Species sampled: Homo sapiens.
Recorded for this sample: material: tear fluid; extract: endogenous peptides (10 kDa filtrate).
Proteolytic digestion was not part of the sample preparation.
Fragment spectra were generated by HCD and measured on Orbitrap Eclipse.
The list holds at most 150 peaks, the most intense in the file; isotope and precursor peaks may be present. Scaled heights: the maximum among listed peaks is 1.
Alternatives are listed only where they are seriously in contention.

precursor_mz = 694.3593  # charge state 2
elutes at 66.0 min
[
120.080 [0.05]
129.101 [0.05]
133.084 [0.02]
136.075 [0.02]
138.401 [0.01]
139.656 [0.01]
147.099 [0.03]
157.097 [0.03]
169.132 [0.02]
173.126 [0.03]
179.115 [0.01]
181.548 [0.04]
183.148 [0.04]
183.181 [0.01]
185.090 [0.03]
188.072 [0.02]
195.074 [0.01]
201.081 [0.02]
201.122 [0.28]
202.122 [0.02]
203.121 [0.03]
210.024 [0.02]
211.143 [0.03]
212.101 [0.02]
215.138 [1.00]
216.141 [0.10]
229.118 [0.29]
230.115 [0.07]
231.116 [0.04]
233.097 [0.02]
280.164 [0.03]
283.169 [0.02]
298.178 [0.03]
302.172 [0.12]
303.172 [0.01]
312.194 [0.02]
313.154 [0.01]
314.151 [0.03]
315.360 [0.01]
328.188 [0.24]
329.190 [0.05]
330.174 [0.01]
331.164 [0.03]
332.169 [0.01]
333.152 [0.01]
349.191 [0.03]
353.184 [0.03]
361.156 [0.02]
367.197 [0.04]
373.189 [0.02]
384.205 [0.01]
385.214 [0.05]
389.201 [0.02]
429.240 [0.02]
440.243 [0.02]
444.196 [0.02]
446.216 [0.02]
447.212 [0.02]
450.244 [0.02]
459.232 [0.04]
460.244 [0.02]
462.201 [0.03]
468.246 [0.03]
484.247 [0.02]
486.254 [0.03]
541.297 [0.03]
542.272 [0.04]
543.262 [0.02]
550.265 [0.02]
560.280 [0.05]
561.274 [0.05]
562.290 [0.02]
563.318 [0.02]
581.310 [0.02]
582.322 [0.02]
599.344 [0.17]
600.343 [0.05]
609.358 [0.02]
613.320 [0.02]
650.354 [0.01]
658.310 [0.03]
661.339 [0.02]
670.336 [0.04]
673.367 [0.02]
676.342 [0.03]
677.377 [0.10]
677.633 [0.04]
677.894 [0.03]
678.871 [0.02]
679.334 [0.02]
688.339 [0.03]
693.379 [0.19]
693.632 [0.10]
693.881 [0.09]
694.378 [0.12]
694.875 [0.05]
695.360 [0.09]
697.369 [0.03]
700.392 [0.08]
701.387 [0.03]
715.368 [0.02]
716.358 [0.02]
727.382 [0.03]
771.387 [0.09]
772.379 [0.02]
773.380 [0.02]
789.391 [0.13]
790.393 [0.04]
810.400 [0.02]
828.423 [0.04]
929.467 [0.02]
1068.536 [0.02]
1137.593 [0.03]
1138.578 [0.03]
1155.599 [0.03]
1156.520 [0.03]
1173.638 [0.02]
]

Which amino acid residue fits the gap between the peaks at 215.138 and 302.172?
The two peaks differ by 87.034; this matches serine (S), residue mass 87.032.

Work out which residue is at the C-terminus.
Valine (V)

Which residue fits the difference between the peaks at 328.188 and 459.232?
The gap amounts to 131.044; the matching residue is methionine (M) at residue mass 131.040.

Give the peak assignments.
215.14 = y2, 302.17 = y3, 389.20 = y4, 599.34 = y6, 700.39 = y7, 229.12 = b2, 328.19 = b3, 459.23 = b4, 560.28 = b5, 688.34 = b6, 789.39 = b7, 542.27 = b5-18, 670.34 = b6-18, 771.39 = b7-18, 1068.54 = b10-18, 1155.60 = b11-18, 201.12 = a2, 202.12 = int. TQ-28, 203.12 = int. VM-28, 230.12 = int. TQ, 231.12 = int. VM, 233.10 = int. MT, 298.18 = int. PLS, 312.19 = int. TPL, 313.15 = int. TQT-18, 331.16 = int. TQT, 361.16 = int. MTQ, 462.20 = int. MTQT, 216.14 = y2 13C, 303.17 = y3 13C, 329.19 = b3 13C, 332.17 = int. TQT 13C, 600.34 = y6 13C, 790.39 = b7 13C

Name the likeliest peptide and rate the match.
DIVMTQTPLSSPV (high, 99%)

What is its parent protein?
Probable non-functional immunoglobulin kappa variable 2D-24 (IGKV2D-24, A0A075B6R9), residues 21 to 33 (not unique: other genes encoding it, 1).

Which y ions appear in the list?
y2, y3, y4, y6 and y7.

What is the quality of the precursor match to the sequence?
Against the calculated m/z of 694.3605, the error is -1.7 ppm.

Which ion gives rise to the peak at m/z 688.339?
The signal at m/z 688.339 is annotated b6: the first 6 residues (DIVMTQ), charge 1+.